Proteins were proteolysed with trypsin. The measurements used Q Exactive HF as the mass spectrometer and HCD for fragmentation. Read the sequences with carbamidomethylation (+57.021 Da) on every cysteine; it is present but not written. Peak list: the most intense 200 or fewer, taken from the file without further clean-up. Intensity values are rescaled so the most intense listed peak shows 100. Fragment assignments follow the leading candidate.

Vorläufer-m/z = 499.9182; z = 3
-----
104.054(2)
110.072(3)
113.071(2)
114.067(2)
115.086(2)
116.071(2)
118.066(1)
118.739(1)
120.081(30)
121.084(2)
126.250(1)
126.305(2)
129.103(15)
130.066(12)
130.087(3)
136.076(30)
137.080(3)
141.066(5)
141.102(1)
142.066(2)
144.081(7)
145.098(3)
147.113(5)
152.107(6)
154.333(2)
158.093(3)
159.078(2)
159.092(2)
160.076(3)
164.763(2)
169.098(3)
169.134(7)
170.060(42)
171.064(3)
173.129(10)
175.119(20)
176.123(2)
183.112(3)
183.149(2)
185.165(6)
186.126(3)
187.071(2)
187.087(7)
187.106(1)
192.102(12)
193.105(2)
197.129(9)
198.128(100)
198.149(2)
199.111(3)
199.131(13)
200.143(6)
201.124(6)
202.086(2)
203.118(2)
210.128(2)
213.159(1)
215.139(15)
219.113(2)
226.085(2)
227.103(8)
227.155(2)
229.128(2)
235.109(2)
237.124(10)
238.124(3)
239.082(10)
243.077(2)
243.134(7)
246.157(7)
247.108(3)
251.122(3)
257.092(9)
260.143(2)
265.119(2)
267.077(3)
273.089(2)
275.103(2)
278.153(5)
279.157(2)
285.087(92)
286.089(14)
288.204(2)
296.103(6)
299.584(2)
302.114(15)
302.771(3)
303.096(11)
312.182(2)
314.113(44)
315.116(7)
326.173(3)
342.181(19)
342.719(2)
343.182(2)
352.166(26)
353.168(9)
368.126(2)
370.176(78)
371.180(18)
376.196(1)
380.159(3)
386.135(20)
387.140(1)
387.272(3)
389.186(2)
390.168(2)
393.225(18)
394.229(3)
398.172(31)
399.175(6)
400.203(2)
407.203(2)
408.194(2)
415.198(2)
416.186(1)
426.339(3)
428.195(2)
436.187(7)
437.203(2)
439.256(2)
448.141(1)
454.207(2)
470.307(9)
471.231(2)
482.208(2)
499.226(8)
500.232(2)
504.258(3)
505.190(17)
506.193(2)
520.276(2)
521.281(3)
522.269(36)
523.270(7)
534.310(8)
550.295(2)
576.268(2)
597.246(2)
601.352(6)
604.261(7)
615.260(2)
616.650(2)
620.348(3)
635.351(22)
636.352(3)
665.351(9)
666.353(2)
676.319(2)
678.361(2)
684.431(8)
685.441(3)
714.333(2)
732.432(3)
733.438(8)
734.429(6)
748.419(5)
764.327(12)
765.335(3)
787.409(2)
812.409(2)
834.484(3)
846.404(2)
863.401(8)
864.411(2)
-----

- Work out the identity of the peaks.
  {"175.119": "y1 +R", "246.157": "y2 +A", "393.225": "y3 +F", "522.269": "y4 +E", "635.351": "y5 +I", "734.429": "y6 +V", "260.143": "b2 +KM", "764.327": "b6", "863.401": "b7 +V", "158.093": "y1-17", "229.128": "y2-17", "376.196": "y3-17", "504.258": "y4-18", "676.319": "y11-18(2+)", "235.109": "b4-17(2+)", "104.054": "imm M", "120.081": "imm F", "136.076": "imm Y", "121.084": "imm F+i", "137.080": "imm Y+i", "176.123": "y1+i", "394.229": "y3+i", "523.270": "y4+i", "636.352": "y5+i", "765.335": "b6+i", "864.411": "b7+i"}

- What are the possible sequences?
  KMPEYDVIEFAR (secure)

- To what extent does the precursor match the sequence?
  With a calculated m/z of 499.9184, the error comes to -0.4 ppm.

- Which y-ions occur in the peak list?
  y1, y2, y3, y4, y5 and y6.